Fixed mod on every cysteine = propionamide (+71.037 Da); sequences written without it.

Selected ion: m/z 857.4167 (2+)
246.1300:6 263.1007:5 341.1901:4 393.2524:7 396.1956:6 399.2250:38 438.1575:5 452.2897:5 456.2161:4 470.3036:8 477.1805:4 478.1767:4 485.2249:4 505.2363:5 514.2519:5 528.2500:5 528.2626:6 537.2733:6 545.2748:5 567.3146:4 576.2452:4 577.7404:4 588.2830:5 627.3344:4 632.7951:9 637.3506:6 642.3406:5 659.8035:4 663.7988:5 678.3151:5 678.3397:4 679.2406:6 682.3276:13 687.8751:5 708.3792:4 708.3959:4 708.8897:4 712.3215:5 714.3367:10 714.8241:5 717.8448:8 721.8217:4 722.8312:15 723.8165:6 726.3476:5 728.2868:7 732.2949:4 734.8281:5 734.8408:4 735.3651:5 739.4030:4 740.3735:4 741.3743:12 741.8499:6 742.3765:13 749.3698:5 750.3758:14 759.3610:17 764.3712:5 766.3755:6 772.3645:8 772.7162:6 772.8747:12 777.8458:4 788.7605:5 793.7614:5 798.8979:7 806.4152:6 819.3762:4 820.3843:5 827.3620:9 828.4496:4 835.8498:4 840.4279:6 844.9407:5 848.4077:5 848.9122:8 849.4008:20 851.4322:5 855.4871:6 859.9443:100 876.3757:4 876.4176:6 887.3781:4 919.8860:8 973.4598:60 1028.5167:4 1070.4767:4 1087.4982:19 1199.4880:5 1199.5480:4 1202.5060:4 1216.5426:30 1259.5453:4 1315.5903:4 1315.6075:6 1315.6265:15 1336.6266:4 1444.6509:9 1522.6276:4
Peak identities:
- y3, 393.25
- b4, 399.23
- b6, 627.33
- y5, 682.33
- y12^2, 722.83
- internal PGHCDF, 728.29
- b13^2, 734.83
- b7, 741.37
- y13^2, 772.36
- y6, 819.38
- y14-17^2, 820.38
- precursor-18^2, 848.41
- precursor-17^2, 848.91
- y7, 876.42
- y8, 973.46
- y9-17, 1070.48
- y9, 1087.50
- y10, 1216.54
- y11, 1315.61
- y12, 1444.65
Putative peptide: GIVEVENPGHCDFVK
Reliability: 0.99
Molecular formula: C75H116N20O24S | Monoisotopic mass: 1712.8192 Da | Backbone bonds with an ion: 11 of 14 | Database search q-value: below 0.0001 | Protein's organism: Homo sapiens | Precursor neutral mass: 1712.819 Da

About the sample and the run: Biological source: Homo sapiens. Sample details: material: cerebral cortex; clinical group: chronic traumatic encephalopathy; extract: sarkosyl-insoluble fraction. Enzyme used for proteolysis: trypsin. Measured on timsTOF Pro.